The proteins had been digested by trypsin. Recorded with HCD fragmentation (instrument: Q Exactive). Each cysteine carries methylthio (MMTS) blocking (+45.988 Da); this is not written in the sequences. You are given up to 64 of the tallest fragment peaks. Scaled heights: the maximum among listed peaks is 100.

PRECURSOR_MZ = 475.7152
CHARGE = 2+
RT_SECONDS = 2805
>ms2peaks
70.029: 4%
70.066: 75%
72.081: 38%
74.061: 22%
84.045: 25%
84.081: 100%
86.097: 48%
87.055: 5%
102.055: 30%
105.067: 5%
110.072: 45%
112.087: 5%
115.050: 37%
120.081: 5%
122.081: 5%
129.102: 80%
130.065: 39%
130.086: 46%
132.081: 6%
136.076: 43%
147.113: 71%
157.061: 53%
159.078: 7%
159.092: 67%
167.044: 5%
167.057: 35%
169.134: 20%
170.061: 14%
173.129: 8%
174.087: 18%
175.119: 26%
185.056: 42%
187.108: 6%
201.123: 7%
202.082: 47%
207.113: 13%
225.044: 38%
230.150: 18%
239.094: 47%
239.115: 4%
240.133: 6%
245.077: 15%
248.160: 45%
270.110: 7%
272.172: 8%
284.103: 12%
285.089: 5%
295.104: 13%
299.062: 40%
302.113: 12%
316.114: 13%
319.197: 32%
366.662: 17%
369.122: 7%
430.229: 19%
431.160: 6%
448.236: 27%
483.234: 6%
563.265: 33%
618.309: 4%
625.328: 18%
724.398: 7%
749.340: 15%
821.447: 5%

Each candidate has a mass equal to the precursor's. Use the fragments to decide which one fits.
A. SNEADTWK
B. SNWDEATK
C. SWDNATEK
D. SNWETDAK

Answer: B, SNWDEATK.

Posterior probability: 0.99
Labelled peaks: {"imm(K-NH3)": 84.081, "y1-H2O": 129.102, "y1": 147.113, "imm(W)": 159.092, "b2": 202.082, "y1-NH3": 130.086, "y2": 248.160, "b2-NH3": 185.056, "y5": 563.265, "y3": 319.197, "imm(E)": 102.055, "y4": 448.236, "imm(E-H2O)": 84.045, "imm(T)": 74.061, "y4-H2O": 430.229, "a2": 174.087, "y2-H2O": 230.150, "y6-NH3++": 366.662, "y6": 749.340, "internal DEA": 316.114, "imm(N)": 87.055}